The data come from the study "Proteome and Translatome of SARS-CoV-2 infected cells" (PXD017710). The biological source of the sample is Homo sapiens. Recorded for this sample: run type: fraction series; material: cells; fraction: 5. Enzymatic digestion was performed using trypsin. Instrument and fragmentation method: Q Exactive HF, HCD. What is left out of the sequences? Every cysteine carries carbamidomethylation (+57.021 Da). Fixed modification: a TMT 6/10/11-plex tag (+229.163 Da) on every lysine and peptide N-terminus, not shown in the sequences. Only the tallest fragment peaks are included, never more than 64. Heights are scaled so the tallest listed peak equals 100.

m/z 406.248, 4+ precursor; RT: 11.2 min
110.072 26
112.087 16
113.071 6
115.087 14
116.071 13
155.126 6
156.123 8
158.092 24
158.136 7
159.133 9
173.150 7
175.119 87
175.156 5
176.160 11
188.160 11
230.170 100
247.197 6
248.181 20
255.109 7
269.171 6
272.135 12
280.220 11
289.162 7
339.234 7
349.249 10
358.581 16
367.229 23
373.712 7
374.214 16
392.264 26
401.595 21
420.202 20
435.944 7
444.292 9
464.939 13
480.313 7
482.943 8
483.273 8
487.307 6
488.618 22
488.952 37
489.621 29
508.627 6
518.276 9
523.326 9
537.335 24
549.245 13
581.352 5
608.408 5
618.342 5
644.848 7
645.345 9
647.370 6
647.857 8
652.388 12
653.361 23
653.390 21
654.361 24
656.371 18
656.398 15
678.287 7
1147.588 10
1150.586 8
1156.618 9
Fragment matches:
- y1 +R, 175.119
- y2 +N, 289.162
- y3 +M, 420.202
- y4 +E, 549.245
- y5 +E, 678.287
- y6++ +K, 518.276
- b3+++ +KKE, 358.581
- b4+++ +E, 401.595
- y1-NH3, 158.092
- y2-NH3, 272.135
- R-NH3 immonium, 112.087
- cleaved tag, 230.170
Proposed sequence: KKEEMNR
Estimated confidence: 0.99
Chemical formula: C61[13C]12H127N16[15N]3O19S
Theoretical neutral mass: 1620.9590 Da
Matched intensity: 34%
Backbone bonds with an ion: 6 of 6
Source protein: DnaJ homolog subfamily C member 2 (DNAJC2, Q99543)
Protein positions: 259-265
Precursor neutral mass: 1620.963 Da
Order taken from the database: none